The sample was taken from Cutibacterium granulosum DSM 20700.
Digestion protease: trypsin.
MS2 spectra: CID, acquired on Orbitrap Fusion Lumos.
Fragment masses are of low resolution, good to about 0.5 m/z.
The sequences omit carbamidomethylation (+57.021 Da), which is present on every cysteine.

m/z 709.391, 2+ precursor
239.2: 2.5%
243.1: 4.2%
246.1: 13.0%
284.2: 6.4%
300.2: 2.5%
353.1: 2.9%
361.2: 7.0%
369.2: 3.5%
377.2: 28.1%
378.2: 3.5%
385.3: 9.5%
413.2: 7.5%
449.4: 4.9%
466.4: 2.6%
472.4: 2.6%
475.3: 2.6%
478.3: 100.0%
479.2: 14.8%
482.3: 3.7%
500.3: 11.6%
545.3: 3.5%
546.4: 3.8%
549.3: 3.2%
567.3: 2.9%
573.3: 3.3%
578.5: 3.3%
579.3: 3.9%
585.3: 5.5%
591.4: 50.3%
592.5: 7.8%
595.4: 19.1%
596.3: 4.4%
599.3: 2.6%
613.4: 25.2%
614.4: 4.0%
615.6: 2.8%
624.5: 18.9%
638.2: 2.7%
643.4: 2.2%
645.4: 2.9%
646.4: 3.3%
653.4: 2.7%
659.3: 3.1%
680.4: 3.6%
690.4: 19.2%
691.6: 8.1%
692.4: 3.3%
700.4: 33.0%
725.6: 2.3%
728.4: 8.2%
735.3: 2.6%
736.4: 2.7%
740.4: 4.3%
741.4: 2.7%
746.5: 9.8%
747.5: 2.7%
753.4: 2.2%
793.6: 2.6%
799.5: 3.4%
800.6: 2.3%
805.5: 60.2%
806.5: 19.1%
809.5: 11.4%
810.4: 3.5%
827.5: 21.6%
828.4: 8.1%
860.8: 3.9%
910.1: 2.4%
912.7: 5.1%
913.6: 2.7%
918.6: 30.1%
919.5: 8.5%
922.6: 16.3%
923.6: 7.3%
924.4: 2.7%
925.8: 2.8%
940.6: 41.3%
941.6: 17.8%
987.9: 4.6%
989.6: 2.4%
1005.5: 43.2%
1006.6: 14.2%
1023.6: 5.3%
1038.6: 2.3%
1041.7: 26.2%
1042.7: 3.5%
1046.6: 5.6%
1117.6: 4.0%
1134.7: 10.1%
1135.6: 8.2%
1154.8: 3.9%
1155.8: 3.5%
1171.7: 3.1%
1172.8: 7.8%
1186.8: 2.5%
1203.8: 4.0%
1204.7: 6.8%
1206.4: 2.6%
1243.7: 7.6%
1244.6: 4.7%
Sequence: GILESIDVLTMAR
Estimated confidence: 99%
Modified residues: none
Elemental formula: C61H108N16O20S
Bond coverage: 11 of 12
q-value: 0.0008
Termini: one end was not made by the enzyme
Peak identities: 478.3 [y4], 805.5 [y7], 591.4 [y5], 1005.5 [y9], 940.6 [b9], 700.4 [parent-H2O^2], 918.6 [y8], 377.2 [y3], 1041.7 [b10], 613.4 [b6], 827.5 [b8], 690.4 [y6], 806.5 [y7 iso1], 595.4 [b6-H2O], 624.5 [y11^2], 941.6 [b9 iso1], 922.6 [b9-H2O], 479.2 [y4 iso1], 1006.6 [y9 iso1], 246.1 [y2], 500.3 [b5], 809.5 [b8-H2O], 1134.7 [y10], 385.3 [a4], 919.5 [y8 iso1], 1135.6 [y10 iso1], 728.4 [b7], 691.6 [y6 iso1], 828.4 [b8 iso1], 1172.8 [b11], 592.5 [y5 iso1], 1243.7 [b12], 413.2 [b4], 923.6 [b9-H2O iso1], 284.2 [b3], 1023.6 [b10-H2O], 1244.6 [b12 iso1], 596.3 [b6-H2O iso1], 1117.6 [y10-NH3], 614.4 [b6 iso1], 482.3 [b5-H2O], 810.4 [b8-H2O iso1], 378.2 [y3 iso1], 1042.7 [b10 iso1], 799.5 [a8], 472.4 [a5]